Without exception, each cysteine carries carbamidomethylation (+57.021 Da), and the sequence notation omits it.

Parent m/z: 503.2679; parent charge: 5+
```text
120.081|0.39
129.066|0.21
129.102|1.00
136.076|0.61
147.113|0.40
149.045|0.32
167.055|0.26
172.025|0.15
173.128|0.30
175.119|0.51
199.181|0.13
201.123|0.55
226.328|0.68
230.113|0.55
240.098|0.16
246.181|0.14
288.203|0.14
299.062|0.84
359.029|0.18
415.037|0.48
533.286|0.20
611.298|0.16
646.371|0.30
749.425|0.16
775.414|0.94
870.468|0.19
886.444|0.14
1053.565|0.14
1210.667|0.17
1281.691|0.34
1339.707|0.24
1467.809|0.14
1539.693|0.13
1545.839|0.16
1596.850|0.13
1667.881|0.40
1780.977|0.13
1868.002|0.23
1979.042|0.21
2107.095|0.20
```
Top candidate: LSSTQQSLAEKETHLTNLRAER
Conf.: very likely, 90%
Modifications: none
Formula: C104H178N34O38
Mass error: -0.4 ppm
Share of listed intensity explained: 26%
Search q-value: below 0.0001
Protein: ELKS/Rab6-interacting/CAST family member 1 (Erc1, Q811U3)
Order not fixed by the main ion series: L1-S2, S3-Q6, T13-E21
Peak identities: 173.128 [a2], 175.119 [y1], 201.123 [b2], 1053.565 [y18-H2O^2], 1210.667 [y10], 1339.707 [y11], 1467.809 [y12], 1596.850 [y13], 1667.881 [y14], 1780.977 [y15], 1868.002 [y16], 1979.042 [y17-NH3], 2107.095 [y18-NH3]

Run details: Species sampled: Rattus norvegicus. Visual cortex homogenized in 8 M urea, reduced, alkylated, trypsin digested, C18 cleanup; nanoLC on PepMap Neo C18 with Orbitrap Exploris 480, positive mode, DDA (90 min gradient) and DIA (60 min, variable 8 m/z windows). The sample: strain: Brown Norway; material: visual cortex; treatment: orchiectomy. Proteins were cut into peptides with trypsin. The mass spectrometer used for acquisition was Orbitrap Exploris 480.